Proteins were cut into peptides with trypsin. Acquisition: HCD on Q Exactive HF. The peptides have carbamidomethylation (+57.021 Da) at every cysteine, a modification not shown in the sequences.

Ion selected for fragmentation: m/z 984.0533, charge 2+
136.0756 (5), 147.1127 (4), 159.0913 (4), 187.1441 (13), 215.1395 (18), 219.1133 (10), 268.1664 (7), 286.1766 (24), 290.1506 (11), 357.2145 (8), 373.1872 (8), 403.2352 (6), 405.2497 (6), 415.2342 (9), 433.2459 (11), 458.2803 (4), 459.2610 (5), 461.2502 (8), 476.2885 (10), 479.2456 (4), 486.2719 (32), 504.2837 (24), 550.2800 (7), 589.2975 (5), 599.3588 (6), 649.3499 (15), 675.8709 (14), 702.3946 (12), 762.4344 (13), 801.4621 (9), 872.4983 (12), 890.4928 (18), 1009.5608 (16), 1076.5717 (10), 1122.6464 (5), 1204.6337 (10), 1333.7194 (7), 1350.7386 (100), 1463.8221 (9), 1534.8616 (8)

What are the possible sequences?
TLAFAIPMIHAVLQWQK
Confidence: 99%

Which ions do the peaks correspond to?
147.11: y1
159.09: immonium W
187.14: a2
215.14: b2
219.11: AF internal
268.17: b3-H2O
286.18: b3
290.15: AFA internal
403.24: LAFA internal
405.25: a4
415.23: b4-H2O
433.25: b4
461.25: y3
476.29: a5
479.25: PMIH internal
486.27: b5-H2O
504.28: b5
550.28: PMIHA internal
599.36: b6-H2O
649.35: PMIHAV internal
675.87: y11 2+
702.39: y5
801.46: y6
872.50: y7
1009.56: y8
1122.65: y9
1333.72: y11-NH3
1350.74: y11
1463.82: y12
1534.86: y13